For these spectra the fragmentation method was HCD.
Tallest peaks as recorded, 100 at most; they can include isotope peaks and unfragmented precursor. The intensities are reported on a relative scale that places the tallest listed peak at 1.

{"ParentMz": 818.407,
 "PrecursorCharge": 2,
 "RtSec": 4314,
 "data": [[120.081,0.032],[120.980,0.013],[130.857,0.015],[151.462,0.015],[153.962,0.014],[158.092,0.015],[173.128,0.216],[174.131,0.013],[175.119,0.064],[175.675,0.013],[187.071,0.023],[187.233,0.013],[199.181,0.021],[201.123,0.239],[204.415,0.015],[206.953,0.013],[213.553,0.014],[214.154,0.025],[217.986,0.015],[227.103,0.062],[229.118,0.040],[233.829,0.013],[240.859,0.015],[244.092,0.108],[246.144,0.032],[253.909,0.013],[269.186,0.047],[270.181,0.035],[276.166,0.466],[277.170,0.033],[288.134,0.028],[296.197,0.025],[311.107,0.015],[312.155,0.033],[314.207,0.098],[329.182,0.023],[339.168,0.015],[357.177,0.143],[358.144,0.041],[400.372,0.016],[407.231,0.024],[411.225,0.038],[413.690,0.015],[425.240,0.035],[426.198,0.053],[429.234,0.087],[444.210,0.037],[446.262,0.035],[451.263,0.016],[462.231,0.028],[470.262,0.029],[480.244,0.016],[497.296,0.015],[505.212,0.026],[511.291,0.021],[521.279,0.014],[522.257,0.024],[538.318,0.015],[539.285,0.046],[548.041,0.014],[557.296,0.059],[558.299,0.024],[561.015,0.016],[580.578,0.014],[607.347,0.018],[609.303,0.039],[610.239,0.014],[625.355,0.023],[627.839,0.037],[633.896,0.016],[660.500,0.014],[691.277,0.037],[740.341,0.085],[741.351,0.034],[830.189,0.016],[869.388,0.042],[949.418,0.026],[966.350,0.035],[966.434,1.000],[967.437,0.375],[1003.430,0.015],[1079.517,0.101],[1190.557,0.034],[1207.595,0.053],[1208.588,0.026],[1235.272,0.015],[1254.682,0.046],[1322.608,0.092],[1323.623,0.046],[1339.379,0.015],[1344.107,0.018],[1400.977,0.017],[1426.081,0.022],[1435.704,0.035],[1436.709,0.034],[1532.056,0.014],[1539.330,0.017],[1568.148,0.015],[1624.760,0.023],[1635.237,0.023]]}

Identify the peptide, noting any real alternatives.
{"SLLDQIPEMFADTR": "confident"}

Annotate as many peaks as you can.
y1+: 175.119
y2+: 276.166
y4+: 462.231
y5+: 609.303
y6+: 740.341
y7+: 869.388
y8+: 966.434
y9+: 1079.517
y11+: 1322.608
y12+: 1435.704
b2+: 201.123
b3+: 314.207
b4+: 429.234
b5+: 557.296
y1-NH3+: 158.092
y8-NH3+: 949.418
y10-NH3+: 1190.557
b3-H2O+: 296.197
b4-H2O+: 411.225
b5-H2O+: 539.285
a2+: 173.128
internal-AD: 187.071
internal-PE: 227.103
internal-LD: 229.118
internal-DQ: 244.092
internal-LDQ: 357.177
internal-PEM: 358.144
internal-LLDQ: 470.262
internal-PEMF: 505.212
internal-PEMFAD: 691.277
immonium F: 120.081
a2+ iso1: 174.131
y2+ iso1: 277.170
b5+ iso1: 558.299
y6+ iso1: 741.351
y8+ iso1: 967.437
y12+ iso1: 1436.709